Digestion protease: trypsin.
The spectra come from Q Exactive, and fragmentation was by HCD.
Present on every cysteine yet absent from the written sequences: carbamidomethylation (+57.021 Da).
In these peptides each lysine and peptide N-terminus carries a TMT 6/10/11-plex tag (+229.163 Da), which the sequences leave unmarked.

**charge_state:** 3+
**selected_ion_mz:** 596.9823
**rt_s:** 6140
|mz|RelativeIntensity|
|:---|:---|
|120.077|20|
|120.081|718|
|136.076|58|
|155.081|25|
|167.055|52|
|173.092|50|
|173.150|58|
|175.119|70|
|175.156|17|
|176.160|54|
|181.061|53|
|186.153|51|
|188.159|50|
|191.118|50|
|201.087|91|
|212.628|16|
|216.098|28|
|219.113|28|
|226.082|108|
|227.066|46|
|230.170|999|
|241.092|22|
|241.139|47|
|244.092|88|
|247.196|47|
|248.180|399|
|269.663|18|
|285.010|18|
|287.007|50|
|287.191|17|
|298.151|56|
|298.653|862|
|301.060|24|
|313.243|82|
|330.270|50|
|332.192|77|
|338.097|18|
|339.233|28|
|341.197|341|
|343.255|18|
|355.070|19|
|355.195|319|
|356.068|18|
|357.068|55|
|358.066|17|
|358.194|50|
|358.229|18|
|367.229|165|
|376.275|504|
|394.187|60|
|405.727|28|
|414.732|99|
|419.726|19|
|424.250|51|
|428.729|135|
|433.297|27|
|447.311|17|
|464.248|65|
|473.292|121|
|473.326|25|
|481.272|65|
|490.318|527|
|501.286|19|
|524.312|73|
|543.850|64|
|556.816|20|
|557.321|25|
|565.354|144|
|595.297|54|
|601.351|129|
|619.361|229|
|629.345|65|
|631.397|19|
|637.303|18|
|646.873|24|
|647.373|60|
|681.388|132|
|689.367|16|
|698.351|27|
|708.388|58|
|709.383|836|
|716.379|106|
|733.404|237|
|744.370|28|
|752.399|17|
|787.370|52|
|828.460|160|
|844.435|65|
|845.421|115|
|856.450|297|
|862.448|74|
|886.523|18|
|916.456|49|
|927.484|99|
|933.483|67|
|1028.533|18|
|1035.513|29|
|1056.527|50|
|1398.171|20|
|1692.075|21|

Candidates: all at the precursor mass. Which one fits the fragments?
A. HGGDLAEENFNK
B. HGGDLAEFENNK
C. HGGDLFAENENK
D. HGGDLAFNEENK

C (HGGDLFAENENK). b and y ion matches: 10 for A, 12 for B, 19 for C and 14 for D.

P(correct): 0.99
Ion assignments: [(120.081, "Imm-F"), (173.092, "int(AE-CO)"), (191.118, "int(FA-CO)"), (201.087, "int(AE)"), (212.628, "b2++"), (216.098, "int(EN-CO)"), (219.113, "int(FA)"), (226.082, "int(EN-H2O)"), (230.170, "whole tag"), (241.139, "b3++"), (244.092, "int(EN)"), (298.653, "b4++"), (339.233, "a1"), (355.195, "b5++"), (367.229, "b1"), (376.275, "y1"), (419.726, "b6-H2O++"), (424.250, "b2"), (428.729, "b6++"), (464.248, "b7++"), (473.292, "y2-NH3"), (481.272, "b3"), (490.318, "y2"), (601.351, "y3-H2O"), (619.361, "y3"), (681.388, "a5"), (709.383, "b5"), (716.379, "y4-NH3"), (733.404, "y4"), (828.460, "a6"), (844.435, "y5-H2O"), (845.421, "y5-NH3"), (856.450, "b6"), (862.448, "y5"), (916.456, "y6-NH3"), (927.484, "b7"), (933.483, "y6"), (1028.533, "a8"), (1056.527, "b8")]